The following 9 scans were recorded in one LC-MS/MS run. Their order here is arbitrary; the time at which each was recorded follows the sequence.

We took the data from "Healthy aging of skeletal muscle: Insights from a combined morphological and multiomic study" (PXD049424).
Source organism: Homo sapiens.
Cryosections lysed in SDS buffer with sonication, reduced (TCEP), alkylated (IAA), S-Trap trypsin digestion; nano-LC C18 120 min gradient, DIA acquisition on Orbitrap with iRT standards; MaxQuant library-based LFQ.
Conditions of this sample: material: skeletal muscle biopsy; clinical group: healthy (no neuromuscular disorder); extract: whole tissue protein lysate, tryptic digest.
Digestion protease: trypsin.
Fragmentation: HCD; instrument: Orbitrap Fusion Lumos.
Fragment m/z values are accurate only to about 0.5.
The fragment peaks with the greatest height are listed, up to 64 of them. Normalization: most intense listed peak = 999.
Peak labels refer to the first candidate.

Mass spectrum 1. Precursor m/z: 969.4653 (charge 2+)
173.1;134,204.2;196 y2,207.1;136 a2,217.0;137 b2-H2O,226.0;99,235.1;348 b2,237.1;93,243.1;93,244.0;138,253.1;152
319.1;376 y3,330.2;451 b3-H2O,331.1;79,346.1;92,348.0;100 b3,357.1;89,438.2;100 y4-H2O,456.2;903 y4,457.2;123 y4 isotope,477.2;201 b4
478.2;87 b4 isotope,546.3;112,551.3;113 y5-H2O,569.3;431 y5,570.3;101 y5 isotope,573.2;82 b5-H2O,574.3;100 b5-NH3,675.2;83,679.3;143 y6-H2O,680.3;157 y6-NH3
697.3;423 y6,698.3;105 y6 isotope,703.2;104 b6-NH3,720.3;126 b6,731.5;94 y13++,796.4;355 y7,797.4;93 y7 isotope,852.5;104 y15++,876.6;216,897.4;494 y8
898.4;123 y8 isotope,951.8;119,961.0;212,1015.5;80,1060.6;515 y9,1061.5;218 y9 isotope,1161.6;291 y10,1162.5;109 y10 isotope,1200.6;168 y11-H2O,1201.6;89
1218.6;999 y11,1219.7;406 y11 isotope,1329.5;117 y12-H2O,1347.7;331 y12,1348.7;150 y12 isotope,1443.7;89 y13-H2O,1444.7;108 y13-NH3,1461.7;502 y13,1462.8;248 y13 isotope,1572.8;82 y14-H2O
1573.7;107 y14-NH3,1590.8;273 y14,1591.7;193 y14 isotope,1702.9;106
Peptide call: FSIENEGTYTVQIHDGK [99%]
Recorded at 41.7 min

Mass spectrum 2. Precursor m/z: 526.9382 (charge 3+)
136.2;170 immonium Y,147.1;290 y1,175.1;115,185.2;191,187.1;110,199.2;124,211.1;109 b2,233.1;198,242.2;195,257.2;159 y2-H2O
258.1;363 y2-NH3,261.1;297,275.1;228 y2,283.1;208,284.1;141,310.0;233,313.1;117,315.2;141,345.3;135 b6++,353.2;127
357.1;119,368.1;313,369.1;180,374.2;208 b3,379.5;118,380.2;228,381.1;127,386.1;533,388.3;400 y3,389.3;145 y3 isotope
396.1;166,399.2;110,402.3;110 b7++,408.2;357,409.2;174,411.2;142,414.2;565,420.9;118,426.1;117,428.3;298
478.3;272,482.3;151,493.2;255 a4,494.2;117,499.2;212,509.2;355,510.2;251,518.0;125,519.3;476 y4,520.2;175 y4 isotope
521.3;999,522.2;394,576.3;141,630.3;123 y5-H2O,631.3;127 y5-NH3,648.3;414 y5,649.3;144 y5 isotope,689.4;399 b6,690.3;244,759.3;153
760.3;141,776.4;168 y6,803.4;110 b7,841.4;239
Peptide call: IPYFPANQEMLQK [98%]
Recorded at 55.3 min

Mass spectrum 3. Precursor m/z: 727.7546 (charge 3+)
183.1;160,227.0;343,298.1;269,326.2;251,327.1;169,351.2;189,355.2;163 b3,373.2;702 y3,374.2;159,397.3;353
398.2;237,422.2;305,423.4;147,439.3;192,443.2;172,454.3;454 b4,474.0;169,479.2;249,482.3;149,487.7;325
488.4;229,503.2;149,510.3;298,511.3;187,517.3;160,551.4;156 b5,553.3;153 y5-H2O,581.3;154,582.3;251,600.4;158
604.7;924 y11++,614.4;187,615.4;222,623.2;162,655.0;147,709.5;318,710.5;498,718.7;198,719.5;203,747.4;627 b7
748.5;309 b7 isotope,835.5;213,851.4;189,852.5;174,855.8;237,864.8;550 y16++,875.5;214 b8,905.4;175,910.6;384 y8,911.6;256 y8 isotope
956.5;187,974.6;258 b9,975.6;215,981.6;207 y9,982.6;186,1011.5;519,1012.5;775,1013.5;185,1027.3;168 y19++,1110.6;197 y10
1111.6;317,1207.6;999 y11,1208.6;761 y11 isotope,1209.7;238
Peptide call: KPEVPPVKVPEAPIEVVPEK [99%]
Recorded at 50.1 min

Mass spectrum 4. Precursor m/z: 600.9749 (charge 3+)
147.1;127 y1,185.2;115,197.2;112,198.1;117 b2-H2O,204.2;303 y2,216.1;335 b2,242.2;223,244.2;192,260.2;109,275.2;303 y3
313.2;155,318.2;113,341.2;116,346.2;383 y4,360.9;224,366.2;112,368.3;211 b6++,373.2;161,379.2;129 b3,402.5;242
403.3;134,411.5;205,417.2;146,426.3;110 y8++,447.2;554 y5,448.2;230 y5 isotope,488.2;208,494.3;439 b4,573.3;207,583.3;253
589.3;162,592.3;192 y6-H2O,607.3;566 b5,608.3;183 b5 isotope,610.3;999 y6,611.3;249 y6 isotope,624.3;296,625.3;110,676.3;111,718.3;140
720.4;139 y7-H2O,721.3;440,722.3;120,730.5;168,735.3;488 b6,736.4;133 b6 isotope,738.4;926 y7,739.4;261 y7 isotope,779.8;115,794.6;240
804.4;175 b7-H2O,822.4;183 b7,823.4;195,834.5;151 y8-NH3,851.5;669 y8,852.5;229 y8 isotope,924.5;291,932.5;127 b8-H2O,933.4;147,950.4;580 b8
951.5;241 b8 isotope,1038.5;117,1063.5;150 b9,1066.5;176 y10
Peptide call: KSYDLQSQLQYTAAGK [99%]
Recorded at 34.5 min

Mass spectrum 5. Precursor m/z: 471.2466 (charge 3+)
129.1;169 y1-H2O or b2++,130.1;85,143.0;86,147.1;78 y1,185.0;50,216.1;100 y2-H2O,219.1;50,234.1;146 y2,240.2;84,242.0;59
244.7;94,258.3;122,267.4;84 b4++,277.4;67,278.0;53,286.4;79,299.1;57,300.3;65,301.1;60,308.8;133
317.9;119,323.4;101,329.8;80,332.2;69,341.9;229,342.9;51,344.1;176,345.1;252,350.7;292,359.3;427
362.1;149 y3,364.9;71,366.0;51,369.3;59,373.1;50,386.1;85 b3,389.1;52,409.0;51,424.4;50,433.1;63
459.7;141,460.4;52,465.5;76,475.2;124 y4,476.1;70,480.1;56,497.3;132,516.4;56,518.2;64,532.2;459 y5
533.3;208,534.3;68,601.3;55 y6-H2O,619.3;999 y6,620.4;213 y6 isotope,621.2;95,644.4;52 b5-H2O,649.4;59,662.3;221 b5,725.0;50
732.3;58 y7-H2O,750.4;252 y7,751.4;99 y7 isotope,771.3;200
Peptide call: KKEFEMSGLQSK [99%]
Recorded at 11.9 min

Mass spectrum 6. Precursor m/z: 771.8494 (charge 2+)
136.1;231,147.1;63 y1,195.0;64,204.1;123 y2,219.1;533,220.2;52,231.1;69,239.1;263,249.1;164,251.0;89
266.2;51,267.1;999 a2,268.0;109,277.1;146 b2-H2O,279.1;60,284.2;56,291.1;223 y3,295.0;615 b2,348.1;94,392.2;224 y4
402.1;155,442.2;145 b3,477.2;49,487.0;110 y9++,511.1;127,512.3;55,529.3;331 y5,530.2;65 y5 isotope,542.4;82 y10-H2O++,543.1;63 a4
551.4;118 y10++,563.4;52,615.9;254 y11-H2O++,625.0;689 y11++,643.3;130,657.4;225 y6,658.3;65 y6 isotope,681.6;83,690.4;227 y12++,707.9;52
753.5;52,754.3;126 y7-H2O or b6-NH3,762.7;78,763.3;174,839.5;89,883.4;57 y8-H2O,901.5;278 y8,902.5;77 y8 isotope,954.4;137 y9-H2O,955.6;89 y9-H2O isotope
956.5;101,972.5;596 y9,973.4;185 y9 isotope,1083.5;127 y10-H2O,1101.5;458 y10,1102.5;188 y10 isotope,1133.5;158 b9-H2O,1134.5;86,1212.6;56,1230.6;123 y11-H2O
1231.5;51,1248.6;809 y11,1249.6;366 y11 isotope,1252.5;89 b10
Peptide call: YMFEAEDKHTSGK [99%]
Recorded at 10.0 min

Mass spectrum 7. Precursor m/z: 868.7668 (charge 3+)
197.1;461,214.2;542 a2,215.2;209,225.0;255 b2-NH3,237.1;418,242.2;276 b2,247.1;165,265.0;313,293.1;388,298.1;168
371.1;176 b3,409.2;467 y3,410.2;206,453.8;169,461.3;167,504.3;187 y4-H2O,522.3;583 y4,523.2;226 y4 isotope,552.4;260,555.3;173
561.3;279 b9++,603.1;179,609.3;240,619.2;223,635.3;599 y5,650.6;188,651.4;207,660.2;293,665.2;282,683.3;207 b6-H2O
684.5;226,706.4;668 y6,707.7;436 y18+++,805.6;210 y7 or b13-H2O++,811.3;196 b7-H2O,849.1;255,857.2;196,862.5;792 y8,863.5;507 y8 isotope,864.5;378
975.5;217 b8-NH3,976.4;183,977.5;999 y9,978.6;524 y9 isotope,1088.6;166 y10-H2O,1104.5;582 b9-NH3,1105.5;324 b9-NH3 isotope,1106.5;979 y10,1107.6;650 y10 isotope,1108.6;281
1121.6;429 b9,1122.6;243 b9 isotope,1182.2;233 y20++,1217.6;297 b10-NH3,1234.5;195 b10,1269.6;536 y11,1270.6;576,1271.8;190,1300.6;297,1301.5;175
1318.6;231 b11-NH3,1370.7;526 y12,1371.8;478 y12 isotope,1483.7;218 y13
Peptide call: QLENSEKYEITYEDGVAILYVK [90%]
Recorded at 65.4 min

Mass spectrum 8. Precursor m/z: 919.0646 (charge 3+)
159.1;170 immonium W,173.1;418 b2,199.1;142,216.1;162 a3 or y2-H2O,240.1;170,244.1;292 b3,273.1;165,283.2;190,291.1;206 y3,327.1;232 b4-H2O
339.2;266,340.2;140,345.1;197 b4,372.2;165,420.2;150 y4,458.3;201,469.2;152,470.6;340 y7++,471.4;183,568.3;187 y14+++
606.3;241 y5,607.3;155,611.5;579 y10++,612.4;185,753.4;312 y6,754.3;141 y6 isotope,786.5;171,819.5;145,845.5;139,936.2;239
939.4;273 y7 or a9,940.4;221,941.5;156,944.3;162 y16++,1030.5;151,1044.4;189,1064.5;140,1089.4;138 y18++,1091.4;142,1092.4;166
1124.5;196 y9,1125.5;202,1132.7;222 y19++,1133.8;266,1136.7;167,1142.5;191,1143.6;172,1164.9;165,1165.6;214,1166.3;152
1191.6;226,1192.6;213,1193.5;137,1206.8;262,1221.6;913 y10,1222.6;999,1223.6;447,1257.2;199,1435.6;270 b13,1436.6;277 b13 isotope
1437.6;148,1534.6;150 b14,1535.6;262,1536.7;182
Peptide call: DGATFSC(cam)EVSHDEVPGQWFWEGSK [99%]
Recorded at 71.7 min

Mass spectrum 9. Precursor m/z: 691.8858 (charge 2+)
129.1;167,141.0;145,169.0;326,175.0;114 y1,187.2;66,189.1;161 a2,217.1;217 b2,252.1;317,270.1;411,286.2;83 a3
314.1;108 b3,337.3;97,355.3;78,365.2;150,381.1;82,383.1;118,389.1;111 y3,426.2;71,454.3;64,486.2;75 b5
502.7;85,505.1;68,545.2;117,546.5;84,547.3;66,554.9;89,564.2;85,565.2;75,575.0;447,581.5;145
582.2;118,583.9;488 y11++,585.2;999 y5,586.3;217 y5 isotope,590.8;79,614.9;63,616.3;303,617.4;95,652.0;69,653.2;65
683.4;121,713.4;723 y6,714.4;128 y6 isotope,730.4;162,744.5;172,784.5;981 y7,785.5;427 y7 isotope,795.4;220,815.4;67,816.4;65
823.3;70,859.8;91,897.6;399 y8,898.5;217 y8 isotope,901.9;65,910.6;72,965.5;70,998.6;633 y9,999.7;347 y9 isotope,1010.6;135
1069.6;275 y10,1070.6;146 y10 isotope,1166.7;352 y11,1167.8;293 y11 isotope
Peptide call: SEPATLAQPVTIR [99%]
Recorded at 39.3 min